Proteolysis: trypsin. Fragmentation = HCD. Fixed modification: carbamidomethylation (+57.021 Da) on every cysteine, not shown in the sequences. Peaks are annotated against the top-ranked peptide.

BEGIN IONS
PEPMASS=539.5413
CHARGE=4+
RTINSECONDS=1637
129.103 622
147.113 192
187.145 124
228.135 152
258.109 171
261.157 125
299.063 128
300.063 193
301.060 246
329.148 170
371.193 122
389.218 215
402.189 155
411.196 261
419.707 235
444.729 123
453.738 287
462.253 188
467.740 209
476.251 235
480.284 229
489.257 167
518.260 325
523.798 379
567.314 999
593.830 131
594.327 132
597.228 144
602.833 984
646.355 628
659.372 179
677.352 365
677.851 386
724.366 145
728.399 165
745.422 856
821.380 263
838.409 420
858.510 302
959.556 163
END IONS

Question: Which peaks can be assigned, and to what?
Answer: 147.113 -> y1, 261.157 -> y2, 389.218 -> y4, 518.260 -> y5, 646.355 -> y6, 745.422 -> y7, 858.510 -> y8, 959.556 -> y9, 480.284 -> y9 2+, 523.798 -> y10 2+, 567.314 -> y11 2+, 602.833 -> y12 2+, 659.372 -> y13 2+, 724.366 -> b6, 838.409 -> b7, 419.707 -> b7 2+, 476.251 -> b8 2+, 129.103 -> y1-H2O, 728.399 -> y7-NH3, 593.830 -> y12-H2O 2+, 821.380 -> b7-NH3, 411.196 -> b7-NH3 2+, 467.740 -> b8-NH3 2+, 228.135 -> internal NL, 258.109 -> internal EGA, 594.327 -> y12-H2O 2+ isotope

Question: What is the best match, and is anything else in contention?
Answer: LKHEDTNLASSTIVKEGANK - 99%

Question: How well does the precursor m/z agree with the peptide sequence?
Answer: Referenced to the computed m/z of 539.5393, the error is +3.7 ppm.

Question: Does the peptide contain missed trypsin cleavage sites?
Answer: The count is 2, after K2 and K15.

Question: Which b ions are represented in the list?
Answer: b6, b7 and b8.